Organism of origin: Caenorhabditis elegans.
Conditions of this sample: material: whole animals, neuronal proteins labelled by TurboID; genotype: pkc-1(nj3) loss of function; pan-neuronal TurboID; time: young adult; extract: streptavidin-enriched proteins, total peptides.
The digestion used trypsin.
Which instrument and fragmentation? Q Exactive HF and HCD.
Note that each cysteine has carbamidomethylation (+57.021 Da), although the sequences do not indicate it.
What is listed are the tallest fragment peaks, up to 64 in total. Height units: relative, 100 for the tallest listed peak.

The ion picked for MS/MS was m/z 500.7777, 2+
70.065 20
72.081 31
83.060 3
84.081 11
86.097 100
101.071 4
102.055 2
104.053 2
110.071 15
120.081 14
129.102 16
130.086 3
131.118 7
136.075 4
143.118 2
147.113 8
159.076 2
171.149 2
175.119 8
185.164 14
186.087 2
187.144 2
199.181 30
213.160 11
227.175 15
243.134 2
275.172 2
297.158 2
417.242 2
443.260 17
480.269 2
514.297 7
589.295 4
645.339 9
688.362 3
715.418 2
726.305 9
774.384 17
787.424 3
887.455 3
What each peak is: 147.113 = y1; 275.172 = y3; 443.260 = y5; 514.297 = y6; 645.339 = y7; 774.384 = y8; 887.455 = y9; 227.175 = b2; 129.102 = y1-H2O; 130.086 = y1-NH3; 199.181 = a2; 243.134 = int. LE; 297.158 = int. APAG; 70.065 = immonium P; 84.081 = immonium K-NH3; 86.097 = immonium L/I; 102.055 = immonium E; 104.053 = immonium M
Likeliest peptide: ILEMAPAGAK
Estimated probability: 99%
Alternative assignments: none
Monoisotopic mass: 999.5423 Da
Bond coverage: 7 of 9
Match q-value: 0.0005
Protein: AO13 ankyrin (unc-44, Q17343)
Observed mass: 999.541 Da
Order not fixed by the main ion series: P6-A7, G8-A9